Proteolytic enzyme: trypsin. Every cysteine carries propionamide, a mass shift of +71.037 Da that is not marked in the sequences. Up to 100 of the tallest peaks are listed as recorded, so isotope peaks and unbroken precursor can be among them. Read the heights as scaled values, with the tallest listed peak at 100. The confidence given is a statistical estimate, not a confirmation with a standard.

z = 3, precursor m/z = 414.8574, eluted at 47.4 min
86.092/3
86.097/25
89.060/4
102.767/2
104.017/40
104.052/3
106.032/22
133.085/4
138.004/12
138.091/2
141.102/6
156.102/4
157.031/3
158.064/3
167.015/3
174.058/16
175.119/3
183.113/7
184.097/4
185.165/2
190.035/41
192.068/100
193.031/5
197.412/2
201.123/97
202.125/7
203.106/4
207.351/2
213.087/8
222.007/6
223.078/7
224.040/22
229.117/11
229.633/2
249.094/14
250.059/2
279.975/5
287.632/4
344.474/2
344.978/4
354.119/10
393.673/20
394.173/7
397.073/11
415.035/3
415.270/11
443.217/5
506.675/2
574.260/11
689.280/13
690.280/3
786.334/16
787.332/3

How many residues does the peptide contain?
Peptide length = 10 residues.

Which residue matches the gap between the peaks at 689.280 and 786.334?
With a residue mass of 97.053, proline (P) matches the gap of 97.054.

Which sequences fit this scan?
DLDLPDMHMR - 0.99

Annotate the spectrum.
201.123 a2, 86.097 imm(L/I), 393.673 y6^2+, 786.334 y6, 689.280 y5, 574.260 y4, 229.117 b2, 394.173 y6^2+ isotope, 202.125 a2 isotope, 443.217 y3, 287.632 y4^2+, 175.119 y1, 787.332 y6 isotope, 690.280 y5 isotope, 104.052 imm(M)

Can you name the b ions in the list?
b2.

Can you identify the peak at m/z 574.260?
Ion: y4. m/z: 574.260. Corresponds to the last 4 residues (MHMR), charge 1+.

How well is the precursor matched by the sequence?
The computed m/z is 414.8584; the error is therefore -2.3 ppm.

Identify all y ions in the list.
y1, y3, y4, y5 and y6.